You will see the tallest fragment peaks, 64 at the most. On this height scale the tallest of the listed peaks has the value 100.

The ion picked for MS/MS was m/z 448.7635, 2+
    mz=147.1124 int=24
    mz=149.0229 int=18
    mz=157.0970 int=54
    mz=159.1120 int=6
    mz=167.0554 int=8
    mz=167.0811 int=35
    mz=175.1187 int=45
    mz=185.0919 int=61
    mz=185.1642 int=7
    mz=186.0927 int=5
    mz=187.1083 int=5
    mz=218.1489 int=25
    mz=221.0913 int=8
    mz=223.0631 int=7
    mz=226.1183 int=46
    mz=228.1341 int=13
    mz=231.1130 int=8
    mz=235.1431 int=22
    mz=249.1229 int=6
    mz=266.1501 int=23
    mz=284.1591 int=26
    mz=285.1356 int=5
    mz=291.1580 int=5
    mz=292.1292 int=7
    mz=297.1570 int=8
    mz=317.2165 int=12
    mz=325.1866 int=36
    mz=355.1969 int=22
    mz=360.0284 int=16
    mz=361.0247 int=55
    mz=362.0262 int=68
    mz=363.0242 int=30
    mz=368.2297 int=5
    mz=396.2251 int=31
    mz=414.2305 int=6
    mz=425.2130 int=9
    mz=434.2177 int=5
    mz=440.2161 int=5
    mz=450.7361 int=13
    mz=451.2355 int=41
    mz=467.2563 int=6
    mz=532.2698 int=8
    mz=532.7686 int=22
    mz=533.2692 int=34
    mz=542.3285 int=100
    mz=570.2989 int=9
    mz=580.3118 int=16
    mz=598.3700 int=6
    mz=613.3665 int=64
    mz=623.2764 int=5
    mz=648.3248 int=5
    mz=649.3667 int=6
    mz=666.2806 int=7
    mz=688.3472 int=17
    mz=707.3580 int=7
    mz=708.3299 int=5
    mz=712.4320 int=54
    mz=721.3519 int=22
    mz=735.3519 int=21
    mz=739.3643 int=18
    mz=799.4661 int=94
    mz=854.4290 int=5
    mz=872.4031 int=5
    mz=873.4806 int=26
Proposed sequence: PSVAPQVAK
Certainty: very strong
Modifications: none
Formula: C40H69N11O12
Theoretical neutral mass: 895.5127 Da
Cleavages seen: 7 of 8
Protein: Uncharacterized protein (Bd2871, Q6MJB0)
Location: 67-75
Taxon: Bdellovibrio bacteriovorus
Neutral mass: 895.512 Da
Assignments:
y5	542.3285
y8	799.4661
y6	613.3665
b2	185.0919
a2	157.0970
y7	712.4320
int PQ	226.1183
int PQV	325.1866
b2-H2O	167.0811
int VAPQ	396.2251
b3	284.1591
y2	218.1489
y1	147.1124
b3-H2O	266.1501
b4	355.1969
b6	580.3118
int QV	228.1341
y3	317.2165
int APQ	297.1570
int SV-CO	159.1120
int SV	187.1083

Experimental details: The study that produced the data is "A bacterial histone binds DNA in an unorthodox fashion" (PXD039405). Conditions of this sample: organism: Bdellovibrio bacteriovorus; material: cells; extract: whole cell extract; method: Q Exactive, HCD, 120 min gradient. Enzyme: trypsin. The peptide ions were fragmented by HCD.